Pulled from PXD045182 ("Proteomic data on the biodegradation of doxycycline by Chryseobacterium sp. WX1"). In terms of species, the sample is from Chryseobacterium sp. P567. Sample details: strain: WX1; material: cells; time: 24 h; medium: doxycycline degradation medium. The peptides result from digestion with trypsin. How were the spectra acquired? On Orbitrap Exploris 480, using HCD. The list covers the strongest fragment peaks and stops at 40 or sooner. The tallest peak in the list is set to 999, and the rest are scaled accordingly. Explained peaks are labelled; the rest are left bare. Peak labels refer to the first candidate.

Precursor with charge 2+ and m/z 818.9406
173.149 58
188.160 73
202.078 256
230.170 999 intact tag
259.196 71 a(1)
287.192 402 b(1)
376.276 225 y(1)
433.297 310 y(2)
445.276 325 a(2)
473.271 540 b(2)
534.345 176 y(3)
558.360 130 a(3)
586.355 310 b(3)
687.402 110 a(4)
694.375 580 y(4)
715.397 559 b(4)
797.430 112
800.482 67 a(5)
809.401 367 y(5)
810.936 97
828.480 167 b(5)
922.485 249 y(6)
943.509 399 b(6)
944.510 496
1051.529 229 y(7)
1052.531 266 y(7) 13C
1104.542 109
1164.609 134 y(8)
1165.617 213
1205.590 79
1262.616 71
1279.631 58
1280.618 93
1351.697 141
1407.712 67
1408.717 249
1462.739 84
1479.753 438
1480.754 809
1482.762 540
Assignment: (tmt)-GWLEIDC(cam)TGK(tmt)
Certainty: 99%
Modified residues: a TMT 6/10/11-plex tag on the N-terminus, carbamidomethylation on C7 and a TMT 6/10/11-plex tag on K10
Calculated mass: 1635.8696 Da
Mass error: -1.8 ppm
Observed mass: 1635.867 Da
Order not fixed by the main ion series: none